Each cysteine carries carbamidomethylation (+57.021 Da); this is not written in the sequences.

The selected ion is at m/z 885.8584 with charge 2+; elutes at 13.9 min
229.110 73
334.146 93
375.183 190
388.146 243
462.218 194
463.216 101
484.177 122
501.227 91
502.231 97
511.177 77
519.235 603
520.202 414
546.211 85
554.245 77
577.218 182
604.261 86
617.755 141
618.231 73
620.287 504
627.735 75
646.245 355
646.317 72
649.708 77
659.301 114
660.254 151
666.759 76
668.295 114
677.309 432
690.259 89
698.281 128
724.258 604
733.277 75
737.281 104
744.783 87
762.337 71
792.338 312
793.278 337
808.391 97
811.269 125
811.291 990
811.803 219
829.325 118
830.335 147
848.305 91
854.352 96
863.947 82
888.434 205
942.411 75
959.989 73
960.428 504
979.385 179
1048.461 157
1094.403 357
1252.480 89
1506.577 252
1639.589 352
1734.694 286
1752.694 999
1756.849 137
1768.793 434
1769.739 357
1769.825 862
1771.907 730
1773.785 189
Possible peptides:
- FGEADGM[Oxidation]SPADGTGSQDL, probability 0.99
Chemical formula: C71H107N19O32S; Theoretical neutral mass: 1769.7050 Da; Share of listed intensity explained: 48%; Cleavages seen: 12 of 17; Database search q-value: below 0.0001; Source protein: Uncharacterized protein (Amuc_1394, B2UKU5); Protein positions: 134-151; Taxon: Akkermansia muciniphila; Measured neutral mass: 1769.702 Da; Order not shown by the fragments: F1-E3, A4-D5, P9-A10, Q16-D17
Ion assignments: 375.18 [y3], 462.22 [y4], 519.24 [y5], 620.29 [y6], 677.31 [y7], 792.34 [y8], 960.43 [y10], 334.15 [b3], 520.20 [b5], 577.22 [b6], 724.26 [b7], 811.29 [b8], 979.39 [b10], 1094.40 [b11], 1252.48 [b13], 1639.59 [b17], 501.23 [y5-H2O], 659.30 [y7-H2O], 942.41 [y10-H2O], 793.28 [b8-H2O], 1506.58 [b16-H2O], 388.15 [int. GSQD]

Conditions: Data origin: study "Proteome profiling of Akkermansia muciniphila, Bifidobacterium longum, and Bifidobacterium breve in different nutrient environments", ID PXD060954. This sample is of Akkermansia muciniphila ATCC BAA-835 origin. The sample: strain: ATCC BAA-835; treatment: monoculture; medium: BHI base medium; material: cell pellet; time: 24 h. Enzyme: trypsin. Spectra were acquired on timsTOF Pro.